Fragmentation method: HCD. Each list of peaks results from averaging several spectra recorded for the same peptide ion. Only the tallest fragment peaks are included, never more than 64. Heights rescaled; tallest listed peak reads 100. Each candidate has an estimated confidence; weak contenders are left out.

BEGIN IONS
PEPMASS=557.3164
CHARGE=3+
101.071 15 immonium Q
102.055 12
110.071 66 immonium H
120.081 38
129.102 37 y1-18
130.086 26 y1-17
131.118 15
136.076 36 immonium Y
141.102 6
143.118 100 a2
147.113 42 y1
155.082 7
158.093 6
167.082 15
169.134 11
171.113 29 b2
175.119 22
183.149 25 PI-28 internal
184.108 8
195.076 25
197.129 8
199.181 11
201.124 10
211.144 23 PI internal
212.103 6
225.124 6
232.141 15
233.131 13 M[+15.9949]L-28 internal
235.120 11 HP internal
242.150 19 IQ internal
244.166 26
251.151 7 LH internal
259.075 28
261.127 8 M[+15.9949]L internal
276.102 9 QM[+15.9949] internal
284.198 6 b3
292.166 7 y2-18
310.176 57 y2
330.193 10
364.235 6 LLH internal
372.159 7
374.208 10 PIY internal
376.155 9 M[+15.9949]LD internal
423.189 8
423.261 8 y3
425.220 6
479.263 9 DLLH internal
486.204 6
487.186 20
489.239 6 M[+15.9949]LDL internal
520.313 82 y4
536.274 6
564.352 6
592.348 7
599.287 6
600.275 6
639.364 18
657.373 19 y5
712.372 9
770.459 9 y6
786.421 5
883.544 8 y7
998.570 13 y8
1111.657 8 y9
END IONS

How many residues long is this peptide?
14 residues in total.

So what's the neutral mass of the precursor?
Using (m/z − 1.00728) × 3, the mass is 1668.927 Da.

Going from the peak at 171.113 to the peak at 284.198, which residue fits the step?
Gap 113.085: leucine or isoleucine (L/I), residue mass 113.084.

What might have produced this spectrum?
GLIQM[+15.9949]LDLLHPIYK (0.99)

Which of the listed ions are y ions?
y1, y2, y3, y4, y5, y6, y7, y8 and y9.

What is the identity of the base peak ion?
m/z: 143.118 | Ion: a2 | Description: the first 2 residues (GL), charge 1+, minus CO

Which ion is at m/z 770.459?
m/z 770.459 = y6; the last 6 residues (LHPIYK), charge 1+.